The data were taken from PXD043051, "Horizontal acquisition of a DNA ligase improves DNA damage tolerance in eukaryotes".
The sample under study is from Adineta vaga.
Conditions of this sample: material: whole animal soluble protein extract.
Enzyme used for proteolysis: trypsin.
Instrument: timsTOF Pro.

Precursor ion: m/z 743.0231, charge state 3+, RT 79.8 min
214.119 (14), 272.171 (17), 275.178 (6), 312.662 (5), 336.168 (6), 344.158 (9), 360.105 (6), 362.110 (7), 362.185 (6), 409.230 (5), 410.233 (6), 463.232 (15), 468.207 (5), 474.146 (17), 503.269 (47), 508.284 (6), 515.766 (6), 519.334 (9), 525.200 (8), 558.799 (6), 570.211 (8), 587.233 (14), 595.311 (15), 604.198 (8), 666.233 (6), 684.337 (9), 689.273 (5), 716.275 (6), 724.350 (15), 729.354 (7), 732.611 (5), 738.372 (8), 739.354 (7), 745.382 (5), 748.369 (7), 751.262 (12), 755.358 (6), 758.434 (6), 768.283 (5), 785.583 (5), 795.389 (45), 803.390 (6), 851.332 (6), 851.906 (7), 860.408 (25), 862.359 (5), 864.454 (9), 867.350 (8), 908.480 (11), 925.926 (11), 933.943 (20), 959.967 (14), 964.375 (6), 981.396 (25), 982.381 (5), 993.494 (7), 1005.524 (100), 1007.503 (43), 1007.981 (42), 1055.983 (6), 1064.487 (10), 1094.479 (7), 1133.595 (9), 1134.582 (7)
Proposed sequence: VNFFDDQ[+0.9840]NLQPLAEWHPR (0.55) / VNFFDDQN[+0.9840]LQPLAEWHPR (0.40)
Localization is not certain.
Fragment assignments for the first candidate:
272.171: y2 +PR
409.230: y3 +H
595.311: y4 +W
724.350: y5 +E
795.389: y6 +A
908.480: y7 +L
1005.524: y8 +P
503.269: y8++
1133.595: y9 +Q
745.382: y12++ +Q[+0.9840]NL
860.408: y14++ +DD
933.943: y15++ +F
1064.487: y17++ +NF
214.119: b2 +VN
867.350: b7
981.396: b8 +N
1094.479: b9 +L
851.906: y14-NH3++
1055.983: y17-NH3++
344.158: b3-NH3
964.375: b8-NH3
360.105: DDQ[+0.9840] internal
474.146: DDQ[+0.9840]N internal
525.200: FFDD internal